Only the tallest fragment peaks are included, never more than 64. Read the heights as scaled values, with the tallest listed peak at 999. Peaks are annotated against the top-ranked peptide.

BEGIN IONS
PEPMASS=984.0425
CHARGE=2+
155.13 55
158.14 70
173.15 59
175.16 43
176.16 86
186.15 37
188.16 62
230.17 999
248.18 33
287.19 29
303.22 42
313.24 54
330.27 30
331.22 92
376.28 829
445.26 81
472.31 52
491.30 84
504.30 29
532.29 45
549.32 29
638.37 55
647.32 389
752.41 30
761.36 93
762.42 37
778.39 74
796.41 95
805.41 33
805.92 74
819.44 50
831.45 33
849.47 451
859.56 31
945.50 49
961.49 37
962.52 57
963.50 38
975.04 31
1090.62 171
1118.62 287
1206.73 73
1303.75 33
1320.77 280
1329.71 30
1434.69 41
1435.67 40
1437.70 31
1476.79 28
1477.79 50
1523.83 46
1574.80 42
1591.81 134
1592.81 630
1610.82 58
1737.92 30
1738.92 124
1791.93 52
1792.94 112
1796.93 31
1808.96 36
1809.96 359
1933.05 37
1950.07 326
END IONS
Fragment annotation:
m/z 376.28: y1 +K(tmt)
m/z 491.30: y2 +D
m/z 638.37: y3 +F
m/z 752.41: y4 +N
m/z 849.47: y5 +P
m/z 1206.73: y6 +K(tmt)
m/z 1320.77: y7 +N
m/z 331.22: b1 +(tmt)-T
m/z 445.26: b2 +N
m/z 532.29: b3 +S
m/z 647.32: b4 +D
m/z 761.36: b5 +N
m/z 1118.62: b6 +K(tmt)
m/z 1329.71: b8 +PN
m/z 1476.79: b9 +F
m/z 1591.81: b10 +D
m/z 796.41: b10^2+
m/z 831.45: y5-H2O
m/z 1303.75: y7-NH3
m/z 1574.80: b10-NH3
m/z 303.22: a1
m/z 504.30: a3
m/z 1090.62: a6
m/z 975.04: precursor-H2O^2+
m/z 472.31: internal NK(tmt)
m/z 230.17: tag ion
Suggested sequence: (tmt)-TNSDNK(tmt)PNFDK(tmt)
Confidence: 0.99
Next best: none close
Mods: a TMT 6/10/11-plex tag on the N-terminus, a TMT 6/10/11-plex tag on K6 and a TMT 6/10/11-plex tag on K11; Formula: C77[13C]12H142N19[15N]3O27; Calculated mass: 1966.0728 Da; Measured neutral mass: 1966.070 Da; Order not shown by the fragments: none

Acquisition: Sample: Staphylococcus aureus. Sample conditions: tmt mix: ticagrelor doses and temperatures (2D thermal proteome profiling). The protease used was trypsin. Mass spectrometer: Q Exactive.